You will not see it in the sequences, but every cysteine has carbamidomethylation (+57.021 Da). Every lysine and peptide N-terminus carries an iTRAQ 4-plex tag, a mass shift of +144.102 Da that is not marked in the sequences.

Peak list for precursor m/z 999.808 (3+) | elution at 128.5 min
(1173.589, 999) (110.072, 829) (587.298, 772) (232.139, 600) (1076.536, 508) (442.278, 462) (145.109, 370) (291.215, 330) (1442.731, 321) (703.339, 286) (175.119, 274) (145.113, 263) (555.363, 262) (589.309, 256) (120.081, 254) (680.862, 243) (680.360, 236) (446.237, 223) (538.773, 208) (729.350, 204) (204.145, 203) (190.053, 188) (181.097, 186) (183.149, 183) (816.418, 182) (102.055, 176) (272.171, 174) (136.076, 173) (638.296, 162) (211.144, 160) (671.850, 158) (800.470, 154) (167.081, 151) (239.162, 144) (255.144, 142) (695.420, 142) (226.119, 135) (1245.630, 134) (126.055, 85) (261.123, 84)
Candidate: SPLLSASHS(ph)GNVT(ph)PTAPPYLQESSPR
Confidence in the match: 55%
Not ruled out: SPLLS(ph)ASHSGNVT(ph)PTAPPYLQESSPR - 25%; SPLLSAS(ph)HSGNVT(ph)PTAPPYLQESSPR - 5%
Protein: Type 2 phosphatidylinositol 4,5-bisphosphate 4-phosphatase (Pip4p2, Q9CZX7); Location: 10-35; Measured neutral mass: 2996.402 Da
Marked peaks for the leading candidate: 1173.589 [y10] | 110.072 [immonium H] | 587.298 [y10^2] | 232.139 [b1] | 1076.536 [y9] | 442.278 [b3] | 145.109 [cleaved tag] | 1442.731 [y13] | 703.339 [y6] | 175.119 [y1] | 555.363 [b4] | 589.309 [b11-98^2] | 446.237 [y4] | 538.773 [y9^2] | 729.350 [b13-98^2] | 204.145 [a1] | 183.149 [int. PL-28] | 816.418 [y7] | 102.055 [immonium E] | 272.171 [y2] | 136.076 [immonium Y] | 638.296 [b11^2] | 211.144 [int. PL] | 800.470 [b7] | 255.144 [y2-17] | 695.420 [b6-18] | 261.123 [int. PY]

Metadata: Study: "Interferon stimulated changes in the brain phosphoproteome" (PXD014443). The biological material was derived from Mus musculus. Recorded for this sample: material: primary astrocytes; extract: singly phosphorylated peptides; fraction: 2. Digested with trypsin. The peptides were measured on Q Exactive.